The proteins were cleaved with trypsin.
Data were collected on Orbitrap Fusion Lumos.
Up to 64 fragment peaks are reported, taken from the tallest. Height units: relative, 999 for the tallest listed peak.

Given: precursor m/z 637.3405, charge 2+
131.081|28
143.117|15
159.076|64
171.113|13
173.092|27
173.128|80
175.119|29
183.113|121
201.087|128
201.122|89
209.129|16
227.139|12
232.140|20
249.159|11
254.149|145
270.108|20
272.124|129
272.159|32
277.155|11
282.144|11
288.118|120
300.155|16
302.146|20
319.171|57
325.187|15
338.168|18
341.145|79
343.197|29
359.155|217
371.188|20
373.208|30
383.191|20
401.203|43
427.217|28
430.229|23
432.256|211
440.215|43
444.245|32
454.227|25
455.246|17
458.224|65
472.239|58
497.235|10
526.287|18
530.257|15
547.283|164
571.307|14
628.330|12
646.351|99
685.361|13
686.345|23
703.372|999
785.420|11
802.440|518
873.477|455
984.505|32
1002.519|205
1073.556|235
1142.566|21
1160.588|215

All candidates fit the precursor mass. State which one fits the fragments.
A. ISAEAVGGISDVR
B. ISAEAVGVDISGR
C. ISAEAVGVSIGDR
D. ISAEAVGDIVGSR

The answer is B.

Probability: 0.99
Fragment ions:
internal SA-CO	131.08
internal AV-CO	143.12
internal SA	159.08
internal AV	171.11
internal AE-CO	173.09
a2	173.13
y1	175.12
b2-H2O	183.11
internal AE	201.09
b2	201.12
y2	232.14
b3-H2O	254.15
internal SAE-H2O	270.11
internal AEA	272.12
b3	272.16
internal EAV-H2O	282.14
internal SAE	288.12
internal EAV	300.16
y3-NH3	302.15
y3	319.17
internal SAEA	359.16
a4	373.21
b4-H2O	383.19
b4	401.20
y4	432.26
a5	444.25
b5-H2O	454.23
b5	472.24
y5-NH3	530.26
y5	547.28
b6	571.31
b7	628.33
y6	646.35
y7-H2O	685.36
y7-NH3	686.35
y7	703.37
y8-NH3	785.42
y8	802.44
y9	873.48
y10-H2O	984.51
y10	1002.52
y11	1073.56
y12	1160.59